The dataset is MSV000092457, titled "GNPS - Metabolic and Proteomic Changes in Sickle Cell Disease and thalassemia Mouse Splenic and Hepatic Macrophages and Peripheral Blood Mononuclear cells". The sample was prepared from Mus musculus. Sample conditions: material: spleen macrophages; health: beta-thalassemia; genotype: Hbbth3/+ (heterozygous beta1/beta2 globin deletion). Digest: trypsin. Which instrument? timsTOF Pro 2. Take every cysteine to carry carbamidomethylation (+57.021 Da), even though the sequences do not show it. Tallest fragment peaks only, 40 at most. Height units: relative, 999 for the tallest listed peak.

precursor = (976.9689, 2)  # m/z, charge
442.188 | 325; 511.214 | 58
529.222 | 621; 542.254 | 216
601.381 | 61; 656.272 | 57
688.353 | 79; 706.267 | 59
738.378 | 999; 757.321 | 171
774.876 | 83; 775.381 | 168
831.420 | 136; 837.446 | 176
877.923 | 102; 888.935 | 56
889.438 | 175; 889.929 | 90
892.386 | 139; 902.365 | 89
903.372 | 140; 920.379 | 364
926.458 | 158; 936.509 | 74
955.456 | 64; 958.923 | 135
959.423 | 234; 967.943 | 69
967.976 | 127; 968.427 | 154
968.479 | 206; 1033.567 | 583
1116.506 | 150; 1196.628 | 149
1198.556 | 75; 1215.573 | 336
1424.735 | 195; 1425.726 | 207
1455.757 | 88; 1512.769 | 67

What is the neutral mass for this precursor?
Take the m/z, subtract 1.00728, multiply what remains by 2, and you get 1951.923 Da.

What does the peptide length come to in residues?
Residue count: 18.

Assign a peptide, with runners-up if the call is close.
TPQDSPMYPVVPVHLDGT
How sure: firm
Alternatives: none in contention

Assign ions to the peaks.
442.188: b_4 | 511.214: b_5-H2O | 529.222: b_5 | 542.254: y_5 | 656.272: internal PQDSPM | 738.378: y_7 | 757.321: b_7 | 774.876: b_14^2 | 831.420: b_15^2 | 837.446: y_8 | 877.923: y_16^2 | 888.935: b_16^2 | 892.386: a_8 | 902.365: b_8-H2O | 920.379: b_8 | 926.458: y_17^2 | 936.509: y_9 | 967.976: prec-H2O^2 | 968.479: prec-H2O^2 isotope | 1033.567: y_10 | 1116.506: b_10 | 1196.628: y_11 | 1198.556: b_11-NH3 | 1215.573: b_11 | 1424.735: y_13 | 1425.726: y_13 isotope

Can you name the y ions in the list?
y5, y7, y8, y9, y10, y11, y13, y16 and y17.

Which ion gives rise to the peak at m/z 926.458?
m/z 926.458 = y_17^2; the last 17 residues (PQDSPMYPVVPVHLDGT), charge 2+.

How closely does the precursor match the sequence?
From the calculated m/z, 976.9748, an error of -6.0 ppm follows.